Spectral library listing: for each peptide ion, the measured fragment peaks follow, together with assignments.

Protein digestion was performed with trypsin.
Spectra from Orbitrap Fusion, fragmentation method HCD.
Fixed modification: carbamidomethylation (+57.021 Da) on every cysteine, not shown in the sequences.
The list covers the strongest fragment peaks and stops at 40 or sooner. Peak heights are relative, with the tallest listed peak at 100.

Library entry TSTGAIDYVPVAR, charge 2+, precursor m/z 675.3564
120.081 45
129.102 66
130.086 23
136.076 84 imm. Y
143.118 28
147.113 45
159.076 19 TG internal
159.091 34
161.092 19 a2
171.076 19 b2-H2O
173.128 31
175.119 50 y1
185.165 34
187.144 23
189.087 19 b2
199.180 28
200.139 18
201.123 25
204.134 32
212.103 22 TGA-H2O internal
213.159 22
214.118 18
215.139 24
228.134 21
230.113 32 TGA internal
244.165 66
282.181 29
300.192 31
319.161 23
395.265 39
413.276 21
428.261 24
442.277 76 y4
517.298 20
541.345 22 y5
704.408 63 y6
819.435 100 y7
932.518 65 y8
1003.554 20 y9
1060.575 41 y10
Assignment confidence: 0.99

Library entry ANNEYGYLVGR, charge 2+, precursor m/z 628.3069
120.080 30
129.102 45
130.086 15
136.075 63 imm. Y
143.117 15
147.112 27
157.133 18
159.112 13
169.060 15 b2-NH3
171.112 17
173.128 19
173.467 16
175.118 33 y1
185.164 30
186.087 29 b2
187.143 25
197.128 16
200.139 14
201.086 18
201.123 21
207.112 17
215.138 22
232.140 42 y2
235.107 18
237.123 13
244.092 18 NE internal
331.208 21 y3
444.292 23 y4
521.779 27
523.786 23
599.313 49
607.355 17 y5
630.353 21
664.376 97 y6
827.439 100 y7
850.407 17
956.479 26 y8
967.487 14
1061.510 16
1070.523 31 y9
Assignment confidence: 0.99

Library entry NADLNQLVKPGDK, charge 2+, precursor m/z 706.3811
129.102 53 y1-H2O
130.086 16 y1-NH3
136.075 35
141.065 11
147.112 29 y1
158.092 25 a2
169.060 11 b2-NH3
173.461 26
175.118 17
185.164 8
186.087 52 b2
190.100 7
201.123 12 DL-CO internal
204.134 7
218.149 8
226.118 7
228.134 9 LN internal
229.118 7 DL internal
235.143 9
243.108 13 NQ internal
262.139 7 y2
270.108 8 PGD internal
301.114 27 b3
305.128 7
341.218 7 QLV internal
356.192 15 LNQ internal
398.203 12 y4-H2O
414.197 8 b4
416.213 100 y4
420.227 9
455.259 7 NQLV internal
544.308 37 y5
548.319 7
593.291 11
633.322 10 b12^2
643.376 16 y6
708.382 17
756.461 14 y7
884.518 9 y8
998.559 18 y9
Assignment confidence: 0.99